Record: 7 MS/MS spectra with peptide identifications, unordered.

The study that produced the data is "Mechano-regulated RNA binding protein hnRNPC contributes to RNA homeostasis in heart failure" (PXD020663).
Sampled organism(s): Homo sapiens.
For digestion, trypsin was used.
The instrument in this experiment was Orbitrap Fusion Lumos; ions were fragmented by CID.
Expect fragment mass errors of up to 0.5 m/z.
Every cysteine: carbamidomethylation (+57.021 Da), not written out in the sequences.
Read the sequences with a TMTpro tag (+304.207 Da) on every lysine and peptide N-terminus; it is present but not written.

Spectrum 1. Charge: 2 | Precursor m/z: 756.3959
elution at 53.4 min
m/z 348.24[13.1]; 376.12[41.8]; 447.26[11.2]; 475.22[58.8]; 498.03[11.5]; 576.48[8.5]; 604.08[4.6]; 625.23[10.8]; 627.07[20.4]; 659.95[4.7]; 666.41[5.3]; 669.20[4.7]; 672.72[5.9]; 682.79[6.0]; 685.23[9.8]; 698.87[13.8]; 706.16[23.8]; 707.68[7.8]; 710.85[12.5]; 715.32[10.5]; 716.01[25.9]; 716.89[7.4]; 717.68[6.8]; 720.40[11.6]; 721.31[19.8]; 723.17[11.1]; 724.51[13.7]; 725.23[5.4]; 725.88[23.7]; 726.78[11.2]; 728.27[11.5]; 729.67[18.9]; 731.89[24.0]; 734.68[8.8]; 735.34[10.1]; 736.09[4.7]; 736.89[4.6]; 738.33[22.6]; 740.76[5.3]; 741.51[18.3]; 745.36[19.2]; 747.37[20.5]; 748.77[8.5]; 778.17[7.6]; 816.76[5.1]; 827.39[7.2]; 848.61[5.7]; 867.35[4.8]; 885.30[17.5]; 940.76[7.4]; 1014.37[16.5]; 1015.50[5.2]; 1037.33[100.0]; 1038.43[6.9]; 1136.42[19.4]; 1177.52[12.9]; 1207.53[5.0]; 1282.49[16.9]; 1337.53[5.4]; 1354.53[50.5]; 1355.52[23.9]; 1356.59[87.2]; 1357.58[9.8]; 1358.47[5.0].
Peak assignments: y3 +YCR = 498.03 | y4 +E = 627.07 | y8 = 1037.33 | y9 +V = 1136.42 | b1 +A = 376.12 | b2 +V = 475.22 | b4 +PL = 685.23 | b6 +AE = 885.30 | b7 +E = 1014.37 | b8 +Y = 1177.52 | b9 +C = 1337.53 | b5-18 = 738.33 | b6-18 = 867.35 | a1 = 348.24 | a2 = 447.26 | parent-18(2+) = 747.37 | b7 isotope = 1015.50 | y8 isotope = 1038.43
What it could be:
1. AVPLAEEYCR (0.99)
Mass error: -0.1 ppm; Bond coverage: 7 of 9; Protein's organism: Homo sapiens

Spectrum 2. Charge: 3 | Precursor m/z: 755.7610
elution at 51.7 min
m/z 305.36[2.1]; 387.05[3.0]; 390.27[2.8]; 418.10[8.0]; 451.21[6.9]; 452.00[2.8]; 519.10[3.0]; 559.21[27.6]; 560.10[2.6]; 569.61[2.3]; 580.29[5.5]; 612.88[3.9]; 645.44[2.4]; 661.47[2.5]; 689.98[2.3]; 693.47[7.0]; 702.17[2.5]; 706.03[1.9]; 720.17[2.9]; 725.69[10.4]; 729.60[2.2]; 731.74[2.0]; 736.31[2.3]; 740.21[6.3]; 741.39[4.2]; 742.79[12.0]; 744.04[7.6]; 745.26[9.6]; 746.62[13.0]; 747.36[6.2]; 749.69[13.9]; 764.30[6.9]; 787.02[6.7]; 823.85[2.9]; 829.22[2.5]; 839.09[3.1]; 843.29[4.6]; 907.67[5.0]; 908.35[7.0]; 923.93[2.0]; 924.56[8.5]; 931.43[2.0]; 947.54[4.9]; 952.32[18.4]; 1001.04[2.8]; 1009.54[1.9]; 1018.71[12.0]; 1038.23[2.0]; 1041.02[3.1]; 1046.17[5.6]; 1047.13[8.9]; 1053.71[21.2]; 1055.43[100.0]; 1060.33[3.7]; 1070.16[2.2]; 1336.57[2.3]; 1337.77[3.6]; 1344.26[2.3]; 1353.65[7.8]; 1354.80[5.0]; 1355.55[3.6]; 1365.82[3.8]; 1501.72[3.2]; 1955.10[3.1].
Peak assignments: y1 +K = 451.21 | y2 +E = 580.29 | y3 +L = 693.47 | y4 +A = 764.30 | y13(2+) = 924.56 | b1 +I = 418.10 | b4 +VID = 745.26 | b10 = 1501.72 | b11(2+) +A = 787.02 | b12(2+) +L = 843.29 | y4-17 = 747.36 | a1 = 390.27 | b10-17(2+) or b10-18(2+) = 742.79 | parent-18(3+) = 749.69
What it could be:
1. IVIDREQNNDALEK (0.90)
Mass error: -0.4 ppm; Bond coverage: 6 of 13; Protein's organism: Homo sapiens

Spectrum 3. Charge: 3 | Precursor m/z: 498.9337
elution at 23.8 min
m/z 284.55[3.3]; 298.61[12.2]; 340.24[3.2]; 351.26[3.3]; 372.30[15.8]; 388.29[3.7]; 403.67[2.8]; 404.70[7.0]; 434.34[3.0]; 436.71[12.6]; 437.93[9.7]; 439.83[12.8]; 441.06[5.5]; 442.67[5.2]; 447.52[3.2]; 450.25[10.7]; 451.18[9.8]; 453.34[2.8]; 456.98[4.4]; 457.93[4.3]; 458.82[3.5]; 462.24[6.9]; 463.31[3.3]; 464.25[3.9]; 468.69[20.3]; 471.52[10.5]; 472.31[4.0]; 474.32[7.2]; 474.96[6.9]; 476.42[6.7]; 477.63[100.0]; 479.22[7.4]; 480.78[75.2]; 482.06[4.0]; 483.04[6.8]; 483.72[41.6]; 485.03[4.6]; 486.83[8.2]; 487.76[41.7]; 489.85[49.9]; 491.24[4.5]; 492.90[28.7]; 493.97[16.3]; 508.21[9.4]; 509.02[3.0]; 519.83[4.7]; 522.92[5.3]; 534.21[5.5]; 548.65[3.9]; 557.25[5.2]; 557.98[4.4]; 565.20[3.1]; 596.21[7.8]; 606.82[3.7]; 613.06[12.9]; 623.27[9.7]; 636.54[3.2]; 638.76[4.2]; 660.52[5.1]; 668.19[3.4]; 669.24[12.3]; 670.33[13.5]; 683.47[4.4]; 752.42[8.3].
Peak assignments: y1 +K = 451.18 | y2 +G = 508.21 | y3 +D = 623.27 | y4 +E = 752.42 | y5(2+) +M(ox) = 450.25 | b3 +GPH = 596.21 | b3(2+) = 298.61 | b4(2+) +M(ox) = 372.30 | b5(2+) +E = 436.71 | parent-18(3+) = 492.90 | y2 isotope = 509.02
What it could be:
1. GPHM(ox)EDGK (0.95)
Mass error: -0.1 ppm; Bond coverage: 5 of 7; Protein's organism: Homo sapiens

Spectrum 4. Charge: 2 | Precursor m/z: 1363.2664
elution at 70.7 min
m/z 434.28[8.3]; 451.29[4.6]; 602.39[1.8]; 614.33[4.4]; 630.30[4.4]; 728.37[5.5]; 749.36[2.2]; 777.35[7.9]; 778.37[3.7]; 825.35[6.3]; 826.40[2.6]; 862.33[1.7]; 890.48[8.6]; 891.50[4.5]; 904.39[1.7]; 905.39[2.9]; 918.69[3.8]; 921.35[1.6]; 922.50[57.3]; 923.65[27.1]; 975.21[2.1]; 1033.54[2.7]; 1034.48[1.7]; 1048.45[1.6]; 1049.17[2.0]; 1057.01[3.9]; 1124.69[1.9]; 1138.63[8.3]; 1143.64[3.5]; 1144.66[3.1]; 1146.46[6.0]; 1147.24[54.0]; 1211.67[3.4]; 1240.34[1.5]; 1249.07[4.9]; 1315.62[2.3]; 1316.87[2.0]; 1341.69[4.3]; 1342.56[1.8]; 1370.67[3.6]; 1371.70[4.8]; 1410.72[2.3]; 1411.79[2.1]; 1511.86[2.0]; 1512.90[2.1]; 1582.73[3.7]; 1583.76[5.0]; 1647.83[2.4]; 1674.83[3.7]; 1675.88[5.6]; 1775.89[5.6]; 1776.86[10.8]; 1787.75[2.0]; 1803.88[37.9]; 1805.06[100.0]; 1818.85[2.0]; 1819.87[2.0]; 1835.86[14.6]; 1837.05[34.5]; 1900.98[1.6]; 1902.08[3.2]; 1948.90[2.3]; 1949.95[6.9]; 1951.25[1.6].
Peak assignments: y1 +K = 451.29 | y2 +Y = 614.33 | y3 +N = 728.37 | y4 +P = 825.35 | y5 +P = 922.50 | y8 +TYE = 1315.62 | y11 +PGI = 1582.73 | y13 +PR = 1835.86 | y13(2+) = 918.69 | y14 +I = 1948.90 | y14(2+) = 975.21 | b3 +EPV = 630.30 | b4 +F = 777.35 | b5 +I = 890.48 | b7 +PR = 1143.64 | b11 = 1511.86 | b12 +Y = 1674.83 | b13 +E = 1803.88 | b14 +P = 1900.98 | y5-17 = 905.39 | y6-18 = 1033.54 | a3 = 602.39 | a4 = 749.36 | a13 = 1775.89 | b1 or y1-17 = 434.28 | b4 isotope = 778.37 | y4 isotope = 826.40 | b5 isotope = 891.50 | y5 isotope = 923.65 | b7 isotope = 1144.66 | b11 isotope = 1512.90
What it could be:
1. EPVFIPRPGITYEPPNYK (0.99)
Mass error: +1.7 ppm; Bond coverage: 12 of 17; Protein's organism: Homo sapiens

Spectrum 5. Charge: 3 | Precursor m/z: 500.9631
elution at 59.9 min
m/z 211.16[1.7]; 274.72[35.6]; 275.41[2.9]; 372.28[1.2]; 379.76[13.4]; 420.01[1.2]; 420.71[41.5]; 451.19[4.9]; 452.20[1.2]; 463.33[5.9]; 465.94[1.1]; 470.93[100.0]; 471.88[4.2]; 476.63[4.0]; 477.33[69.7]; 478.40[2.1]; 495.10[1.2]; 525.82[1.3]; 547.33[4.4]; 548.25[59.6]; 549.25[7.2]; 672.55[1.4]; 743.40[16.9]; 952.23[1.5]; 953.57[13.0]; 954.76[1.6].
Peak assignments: y1 +K = 451.19 | y2 +P = 548.25 | y2(2+) = 274.72 | y4(2+) +PL = 379.76 | b4 = 743.40 | b5(2+) +P = 420.71 | b6 +L = 953.57 | b6(2+) = 477.33 | y1 isotope = 452.20 | y2 isotope = 549.25 | b6 isotope = 954.76
What it could be:
1. MSGYPLPK (0.90)
Mass error: +0.5 ppm; Bond coverage: 4 of 7; Protein's organism: Homo sapiens

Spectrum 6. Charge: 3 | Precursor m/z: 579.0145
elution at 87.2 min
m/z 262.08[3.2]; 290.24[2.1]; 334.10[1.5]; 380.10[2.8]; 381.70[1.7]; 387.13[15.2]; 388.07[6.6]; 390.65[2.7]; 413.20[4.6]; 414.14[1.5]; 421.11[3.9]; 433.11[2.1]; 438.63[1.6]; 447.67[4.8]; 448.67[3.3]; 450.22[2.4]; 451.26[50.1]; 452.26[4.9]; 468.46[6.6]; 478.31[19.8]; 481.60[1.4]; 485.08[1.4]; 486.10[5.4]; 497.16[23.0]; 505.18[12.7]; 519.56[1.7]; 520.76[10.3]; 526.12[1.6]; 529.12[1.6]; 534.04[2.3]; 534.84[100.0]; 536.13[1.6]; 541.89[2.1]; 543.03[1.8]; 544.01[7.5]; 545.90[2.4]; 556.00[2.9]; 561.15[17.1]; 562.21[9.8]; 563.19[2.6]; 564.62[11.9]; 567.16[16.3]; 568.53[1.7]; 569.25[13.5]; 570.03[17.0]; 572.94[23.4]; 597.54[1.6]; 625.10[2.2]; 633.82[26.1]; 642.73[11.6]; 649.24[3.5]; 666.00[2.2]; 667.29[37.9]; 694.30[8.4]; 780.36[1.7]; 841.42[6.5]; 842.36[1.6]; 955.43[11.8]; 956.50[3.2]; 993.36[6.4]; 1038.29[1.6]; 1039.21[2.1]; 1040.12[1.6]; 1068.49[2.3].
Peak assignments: y1 +K = 451.26 | y3 +SE = 667.29 | y4 +L = 780.36 | y4(2+) = 390.65 | y5(2+) +N = 447.67 | b3 +YLL = 694.30 | b4 +F = 841.42 | b4(2+) = 421.11 | b5 +N = 955.43 | b5(2+) = 478.31 | b6 +L = 1068.49 | b6(2+) = 534.84 | b8(2+) +SE = 642.73 | y3-18 = 649.24 | b8-18(2+) = 633.82 | parent-18(3+) = 572.94 | y1 isotope = 452.26 | b4 isotope = 842.36 | b5 isotope = 956.50
What it could be:
1. YLLFNLSEK (0.99)
Mass error: +0.2 ppm; Bond coverage: 5 of 8; Protein's organism: Homo sapiens

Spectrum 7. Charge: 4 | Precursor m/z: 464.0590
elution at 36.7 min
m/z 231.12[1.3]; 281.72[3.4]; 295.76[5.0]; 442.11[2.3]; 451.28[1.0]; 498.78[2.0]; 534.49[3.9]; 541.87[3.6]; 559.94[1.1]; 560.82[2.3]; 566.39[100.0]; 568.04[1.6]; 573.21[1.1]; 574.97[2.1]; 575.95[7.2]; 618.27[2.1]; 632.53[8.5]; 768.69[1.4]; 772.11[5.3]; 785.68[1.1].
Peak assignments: y1 +K = 451.28 | y3(2+) +IK = 498.78 | y4(2+) +A = 534.49 | y6(2+) +PV = 632.53 | b2(2+) +RE = 295.76 | y5-18(2+) = 574.97
What it could be:
1. REPVAIKK (0.90)
Mass error: -0.6 ppm; Bond coverage: 4 of 7; Protein's organism: Homo sapiens